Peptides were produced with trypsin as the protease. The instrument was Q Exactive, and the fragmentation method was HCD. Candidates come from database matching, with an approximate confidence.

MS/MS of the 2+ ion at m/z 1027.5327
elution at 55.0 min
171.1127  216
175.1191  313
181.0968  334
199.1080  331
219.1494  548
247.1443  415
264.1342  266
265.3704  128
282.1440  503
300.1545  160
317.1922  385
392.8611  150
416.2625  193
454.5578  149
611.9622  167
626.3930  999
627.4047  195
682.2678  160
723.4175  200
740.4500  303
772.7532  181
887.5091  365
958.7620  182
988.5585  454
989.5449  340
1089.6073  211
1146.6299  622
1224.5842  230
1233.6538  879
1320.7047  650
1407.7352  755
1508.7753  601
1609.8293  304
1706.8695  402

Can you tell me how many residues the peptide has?
20 residues.

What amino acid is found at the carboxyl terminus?
Arginine [R].

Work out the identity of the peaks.
| m/z | ion |
|---|---|
| 171.1127 | int VA |
| 175.1191 | y1 |
| 181.0968 | int TP-H2O |
| 199.1080 | int TP |
| 219.1494 | a2 |
| 247.1443 | b2 |
| 282.1440 | int TPT-H2O |
| 300.1545 | int TPT |
| 317.1922 | y3 |
| 416.2625 | y4 |
| 626.3930 | y6 |
| 723.4175 | y7-NH3 |
| 740.4500 | y7 |
| 887.5091 | y8 |
| 988.5585 | y9 |
| 1089.6073 | y10 |
| 1146.6299 | y11 |
| 1233.6538 | y12 |
| 1320.7047 | y13 |
| 1407.7352 | y14 |
| 1508.7753 | y15 |
| 1609.8293 | y16 |
| 1706.8695 | y17 |

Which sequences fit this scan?
VFTPTTSSSGTTFNPIVAAR
Estimated confidence: 99%
Other candidates: none

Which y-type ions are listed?
y1, y3, y4, y6, y7, y8, y9, y10, y11, y12, y13, y14, y15, y16 and y17.

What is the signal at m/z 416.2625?
The peak at m/z 416.2625 is assigned to y4, which represents the last 4 residues (VAAR), charge 1+.

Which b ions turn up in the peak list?
b2.